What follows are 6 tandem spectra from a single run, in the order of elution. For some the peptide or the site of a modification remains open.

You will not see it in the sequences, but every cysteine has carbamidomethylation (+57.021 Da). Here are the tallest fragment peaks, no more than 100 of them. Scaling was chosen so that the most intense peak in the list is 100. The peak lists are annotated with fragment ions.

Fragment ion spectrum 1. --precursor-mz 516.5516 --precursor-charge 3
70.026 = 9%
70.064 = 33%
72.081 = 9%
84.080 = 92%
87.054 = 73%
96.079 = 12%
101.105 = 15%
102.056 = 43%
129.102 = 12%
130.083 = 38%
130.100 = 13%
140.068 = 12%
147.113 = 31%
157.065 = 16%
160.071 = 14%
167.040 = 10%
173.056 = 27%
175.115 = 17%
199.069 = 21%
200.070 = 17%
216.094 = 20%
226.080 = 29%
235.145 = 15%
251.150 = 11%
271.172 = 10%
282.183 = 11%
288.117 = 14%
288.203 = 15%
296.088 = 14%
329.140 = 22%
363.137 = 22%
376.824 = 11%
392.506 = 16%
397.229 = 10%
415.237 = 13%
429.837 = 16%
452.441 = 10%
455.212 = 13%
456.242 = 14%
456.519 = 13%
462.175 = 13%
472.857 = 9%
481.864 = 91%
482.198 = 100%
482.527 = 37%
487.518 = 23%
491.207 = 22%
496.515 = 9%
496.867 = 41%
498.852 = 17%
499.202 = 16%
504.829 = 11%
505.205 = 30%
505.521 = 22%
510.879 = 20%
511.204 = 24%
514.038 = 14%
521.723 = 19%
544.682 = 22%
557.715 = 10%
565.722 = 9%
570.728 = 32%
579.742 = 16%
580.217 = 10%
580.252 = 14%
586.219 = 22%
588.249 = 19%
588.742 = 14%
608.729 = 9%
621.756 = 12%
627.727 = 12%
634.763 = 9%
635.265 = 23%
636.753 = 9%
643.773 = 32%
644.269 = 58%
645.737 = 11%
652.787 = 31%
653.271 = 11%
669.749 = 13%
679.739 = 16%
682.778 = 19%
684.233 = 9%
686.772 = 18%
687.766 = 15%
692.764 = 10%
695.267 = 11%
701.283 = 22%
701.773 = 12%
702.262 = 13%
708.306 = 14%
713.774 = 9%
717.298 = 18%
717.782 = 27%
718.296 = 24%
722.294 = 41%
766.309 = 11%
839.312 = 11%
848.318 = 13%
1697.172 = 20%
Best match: not identified

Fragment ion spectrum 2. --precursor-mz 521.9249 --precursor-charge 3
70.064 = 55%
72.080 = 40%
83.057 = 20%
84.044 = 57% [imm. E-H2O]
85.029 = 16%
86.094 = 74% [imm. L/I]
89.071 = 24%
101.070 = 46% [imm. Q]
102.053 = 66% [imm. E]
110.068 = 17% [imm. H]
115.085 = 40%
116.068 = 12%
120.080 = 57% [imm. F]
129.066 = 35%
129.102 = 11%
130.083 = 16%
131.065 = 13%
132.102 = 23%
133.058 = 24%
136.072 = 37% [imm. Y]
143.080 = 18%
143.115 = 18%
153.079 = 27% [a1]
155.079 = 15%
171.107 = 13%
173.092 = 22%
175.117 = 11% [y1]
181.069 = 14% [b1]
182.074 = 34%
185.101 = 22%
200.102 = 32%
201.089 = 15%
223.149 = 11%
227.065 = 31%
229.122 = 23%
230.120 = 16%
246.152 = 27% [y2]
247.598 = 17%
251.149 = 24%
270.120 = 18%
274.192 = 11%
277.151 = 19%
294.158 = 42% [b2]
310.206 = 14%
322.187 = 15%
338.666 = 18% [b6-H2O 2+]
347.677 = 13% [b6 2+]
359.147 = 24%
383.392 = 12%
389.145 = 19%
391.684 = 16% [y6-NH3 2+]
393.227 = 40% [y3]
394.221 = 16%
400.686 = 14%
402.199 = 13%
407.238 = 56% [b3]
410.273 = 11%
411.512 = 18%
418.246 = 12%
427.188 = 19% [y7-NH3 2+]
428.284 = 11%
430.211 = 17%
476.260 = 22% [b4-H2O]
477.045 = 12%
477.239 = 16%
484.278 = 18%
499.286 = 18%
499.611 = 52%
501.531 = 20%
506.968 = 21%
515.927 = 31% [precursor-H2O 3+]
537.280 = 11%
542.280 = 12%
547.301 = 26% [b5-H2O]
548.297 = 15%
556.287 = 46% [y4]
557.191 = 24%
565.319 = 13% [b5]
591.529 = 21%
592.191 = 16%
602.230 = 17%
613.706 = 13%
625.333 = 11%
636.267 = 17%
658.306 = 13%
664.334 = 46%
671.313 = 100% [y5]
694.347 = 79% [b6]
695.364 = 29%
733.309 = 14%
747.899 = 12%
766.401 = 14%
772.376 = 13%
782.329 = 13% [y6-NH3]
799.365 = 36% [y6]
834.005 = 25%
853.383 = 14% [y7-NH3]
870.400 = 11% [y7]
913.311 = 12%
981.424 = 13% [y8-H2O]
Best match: (carb)-HLLSAEAQDYFAR
ID confidence: 0.85
Other contenders: none

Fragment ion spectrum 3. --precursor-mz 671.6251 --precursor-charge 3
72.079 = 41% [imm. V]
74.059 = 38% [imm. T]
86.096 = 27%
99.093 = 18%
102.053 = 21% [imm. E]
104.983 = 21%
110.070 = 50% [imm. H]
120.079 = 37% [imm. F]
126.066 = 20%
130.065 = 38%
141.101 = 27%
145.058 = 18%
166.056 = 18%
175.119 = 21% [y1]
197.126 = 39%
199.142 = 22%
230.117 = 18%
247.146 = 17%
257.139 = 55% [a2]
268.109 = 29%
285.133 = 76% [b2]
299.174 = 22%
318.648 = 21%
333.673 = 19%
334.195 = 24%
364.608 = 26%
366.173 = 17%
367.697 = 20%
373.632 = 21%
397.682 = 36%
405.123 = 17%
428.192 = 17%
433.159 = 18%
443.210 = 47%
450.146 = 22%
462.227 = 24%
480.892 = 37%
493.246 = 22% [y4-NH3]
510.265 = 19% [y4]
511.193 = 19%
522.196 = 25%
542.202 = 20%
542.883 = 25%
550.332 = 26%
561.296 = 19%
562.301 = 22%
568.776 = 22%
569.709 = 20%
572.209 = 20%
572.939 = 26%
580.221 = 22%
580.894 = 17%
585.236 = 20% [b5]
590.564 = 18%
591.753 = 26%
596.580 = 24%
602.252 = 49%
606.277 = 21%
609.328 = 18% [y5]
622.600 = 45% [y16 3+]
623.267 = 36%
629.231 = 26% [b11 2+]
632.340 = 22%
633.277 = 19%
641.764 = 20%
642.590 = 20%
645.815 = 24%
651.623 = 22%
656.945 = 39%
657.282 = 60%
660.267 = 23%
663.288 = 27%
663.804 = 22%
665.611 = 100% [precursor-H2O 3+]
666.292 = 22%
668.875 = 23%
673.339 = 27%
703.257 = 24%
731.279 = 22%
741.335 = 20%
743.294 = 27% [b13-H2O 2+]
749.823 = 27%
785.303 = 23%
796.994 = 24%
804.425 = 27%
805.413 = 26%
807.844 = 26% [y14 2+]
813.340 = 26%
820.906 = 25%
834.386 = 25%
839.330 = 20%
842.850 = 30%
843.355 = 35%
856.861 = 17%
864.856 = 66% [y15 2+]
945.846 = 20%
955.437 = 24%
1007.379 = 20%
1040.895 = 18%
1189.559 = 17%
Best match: FHNGEEFTAADFVATYR and a potassium ion in place of a proton (+37.956 Da), position not fixed by the fragments
ID confidence: 0.40
Other contenders: none

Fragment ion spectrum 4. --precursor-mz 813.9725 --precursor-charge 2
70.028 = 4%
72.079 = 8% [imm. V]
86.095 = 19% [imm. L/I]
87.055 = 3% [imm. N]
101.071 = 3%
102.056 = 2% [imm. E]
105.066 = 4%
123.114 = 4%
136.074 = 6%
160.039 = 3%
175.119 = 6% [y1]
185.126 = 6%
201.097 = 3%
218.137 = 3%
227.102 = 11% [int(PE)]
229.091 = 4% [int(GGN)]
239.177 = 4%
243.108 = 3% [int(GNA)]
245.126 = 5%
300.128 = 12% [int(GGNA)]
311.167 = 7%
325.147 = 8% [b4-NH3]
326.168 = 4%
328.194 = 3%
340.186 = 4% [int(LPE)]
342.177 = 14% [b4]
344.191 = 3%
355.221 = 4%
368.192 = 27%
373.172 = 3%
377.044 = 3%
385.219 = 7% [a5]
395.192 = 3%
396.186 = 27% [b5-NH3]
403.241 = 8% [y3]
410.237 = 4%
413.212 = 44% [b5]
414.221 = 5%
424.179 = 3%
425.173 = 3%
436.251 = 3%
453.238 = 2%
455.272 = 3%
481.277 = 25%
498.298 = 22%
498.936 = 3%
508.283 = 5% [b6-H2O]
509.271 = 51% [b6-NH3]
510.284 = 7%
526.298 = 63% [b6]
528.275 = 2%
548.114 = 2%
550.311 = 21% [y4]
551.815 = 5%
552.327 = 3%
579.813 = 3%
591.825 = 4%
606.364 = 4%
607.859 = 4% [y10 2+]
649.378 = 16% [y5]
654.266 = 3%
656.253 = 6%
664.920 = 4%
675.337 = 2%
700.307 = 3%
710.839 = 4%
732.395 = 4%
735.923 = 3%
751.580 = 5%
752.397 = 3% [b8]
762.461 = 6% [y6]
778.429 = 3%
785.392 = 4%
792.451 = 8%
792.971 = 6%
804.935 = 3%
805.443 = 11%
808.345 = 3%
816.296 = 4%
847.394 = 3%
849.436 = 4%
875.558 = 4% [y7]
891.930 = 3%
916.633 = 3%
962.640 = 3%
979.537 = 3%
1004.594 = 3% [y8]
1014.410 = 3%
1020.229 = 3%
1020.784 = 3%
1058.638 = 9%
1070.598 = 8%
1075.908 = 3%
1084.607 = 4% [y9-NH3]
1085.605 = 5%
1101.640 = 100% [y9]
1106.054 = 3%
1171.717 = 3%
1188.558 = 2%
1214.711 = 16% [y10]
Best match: LGGNALPELIVFGK(carb)R
ID confidence: 0.90
Other contenders: none

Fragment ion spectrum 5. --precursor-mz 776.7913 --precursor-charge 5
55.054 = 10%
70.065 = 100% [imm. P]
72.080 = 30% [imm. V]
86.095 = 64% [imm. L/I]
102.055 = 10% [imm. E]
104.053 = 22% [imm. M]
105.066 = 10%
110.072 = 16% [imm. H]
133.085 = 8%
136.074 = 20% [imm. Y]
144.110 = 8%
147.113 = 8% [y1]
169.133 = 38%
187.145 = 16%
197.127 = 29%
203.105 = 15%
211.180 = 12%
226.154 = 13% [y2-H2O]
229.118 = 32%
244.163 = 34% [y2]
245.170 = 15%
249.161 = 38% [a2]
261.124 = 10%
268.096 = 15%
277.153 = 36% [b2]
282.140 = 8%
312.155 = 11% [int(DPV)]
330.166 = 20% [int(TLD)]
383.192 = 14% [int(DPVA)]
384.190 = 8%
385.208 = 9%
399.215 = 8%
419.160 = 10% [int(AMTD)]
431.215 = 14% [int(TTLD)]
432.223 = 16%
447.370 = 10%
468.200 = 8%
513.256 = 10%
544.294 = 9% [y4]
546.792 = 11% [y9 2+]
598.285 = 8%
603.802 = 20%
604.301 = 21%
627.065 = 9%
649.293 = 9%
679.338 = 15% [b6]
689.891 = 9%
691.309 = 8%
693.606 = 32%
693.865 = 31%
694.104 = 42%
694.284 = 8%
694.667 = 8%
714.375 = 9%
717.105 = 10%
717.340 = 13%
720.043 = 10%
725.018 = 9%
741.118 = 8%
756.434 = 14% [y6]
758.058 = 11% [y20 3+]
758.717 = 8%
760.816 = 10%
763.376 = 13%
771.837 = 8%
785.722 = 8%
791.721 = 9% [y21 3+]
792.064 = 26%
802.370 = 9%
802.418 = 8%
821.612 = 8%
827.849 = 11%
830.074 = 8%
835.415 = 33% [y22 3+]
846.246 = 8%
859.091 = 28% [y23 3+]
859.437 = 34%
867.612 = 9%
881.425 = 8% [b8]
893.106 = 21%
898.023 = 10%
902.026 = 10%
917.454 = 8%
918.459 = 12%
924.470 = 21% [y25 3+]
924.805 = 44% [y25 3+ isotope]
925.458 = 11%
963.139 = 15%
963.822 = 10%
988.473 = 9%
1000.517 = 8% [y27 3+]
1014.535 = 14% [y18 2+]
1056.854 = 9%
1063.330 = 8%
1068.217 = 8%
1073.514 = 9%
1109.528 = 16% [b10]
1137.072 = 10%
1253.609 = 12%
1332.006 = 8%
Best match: YIN(deam)STVTTLDPVAMTDEASNHVVTNIHQALVHYPK
ID confidence: 0.85
Other contenders: none

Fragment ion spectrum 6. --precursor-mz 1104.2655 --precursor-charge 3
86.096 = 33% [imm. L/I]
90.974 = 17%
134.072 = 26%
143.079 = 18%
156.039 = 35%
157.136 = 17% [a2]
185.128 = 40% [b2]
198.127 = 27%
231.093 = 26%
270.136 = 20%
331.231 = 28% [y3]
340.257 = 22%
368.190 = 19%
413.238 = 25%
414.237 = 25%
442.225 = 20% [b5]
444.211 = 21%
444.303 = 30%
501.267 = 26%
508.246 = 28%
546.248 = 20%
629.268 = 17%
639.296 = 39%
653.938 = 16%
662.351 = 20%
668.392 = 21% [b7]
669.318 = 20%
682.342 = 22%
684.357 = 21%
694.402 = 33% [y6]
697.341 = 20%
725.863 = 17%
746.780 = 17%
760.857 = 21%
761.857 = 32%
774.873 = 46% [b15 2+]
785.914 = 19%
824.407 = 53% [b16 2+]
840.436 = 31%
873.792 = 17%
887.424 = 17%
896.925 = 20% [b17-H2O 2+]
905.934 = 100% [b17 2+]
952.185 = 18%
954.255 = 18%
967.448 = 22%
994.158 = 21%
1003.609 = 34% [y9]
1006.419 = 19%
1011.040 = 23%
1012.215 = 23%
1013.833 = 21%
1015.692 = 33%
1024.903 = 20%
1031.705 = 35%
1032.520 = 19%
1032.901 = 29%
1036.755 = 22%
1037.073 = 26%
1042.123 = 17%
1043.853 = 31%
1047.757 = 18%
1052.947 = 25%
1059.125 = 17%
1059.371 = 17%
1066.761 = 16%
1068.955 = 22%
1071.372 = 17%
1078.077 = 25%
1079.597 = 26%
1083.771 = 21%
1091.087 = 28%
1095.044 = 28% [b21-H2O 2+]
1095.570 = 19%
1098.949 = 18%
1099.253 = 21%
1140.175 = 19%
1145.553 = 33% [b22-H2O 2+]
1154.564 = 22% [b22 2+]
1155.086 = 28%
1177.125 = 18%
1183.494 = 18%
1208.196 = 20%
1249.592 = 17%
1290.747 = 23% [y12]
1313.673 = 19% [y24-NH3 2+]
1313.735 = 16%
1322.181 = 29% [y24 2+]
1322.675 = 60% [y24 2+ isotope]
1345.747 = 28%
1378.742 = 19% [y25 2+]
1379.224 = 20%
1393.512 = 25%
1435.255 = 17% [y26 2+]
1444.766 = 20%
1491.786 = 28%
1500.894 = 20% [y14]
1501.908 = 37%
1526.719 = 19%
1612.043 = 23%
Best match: ALDAALLEYGDSLGHVYPLSVTPIVSYILAK, carrying a sodium ion in place of a proton (+21.982 Da) at an undetermined site
ID confidence: 0.40
Other contenders: none

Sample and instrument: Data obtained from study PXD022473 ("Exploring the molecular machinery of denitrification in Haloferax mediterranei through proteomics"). Sample organism: Haloferax mediterranei ATCC 33500. The sample: strain: R-4 (ATCC 33500); material: membrane fraction (detergent micelles); genotype: wild type; treatment: anaerobic with 50 mM nitrate (denitrifying); time: 6 days anaerobic incubation; medium: 20% salt water with 0.5% yeast extract; extract: Triton X-100 solubilised membrane proteins; method: reversed-phase peptide LC, positive ESI QTOF, Auto MS/MS. Protease for the digest: trypsin. Ion dissociation was performed by CID.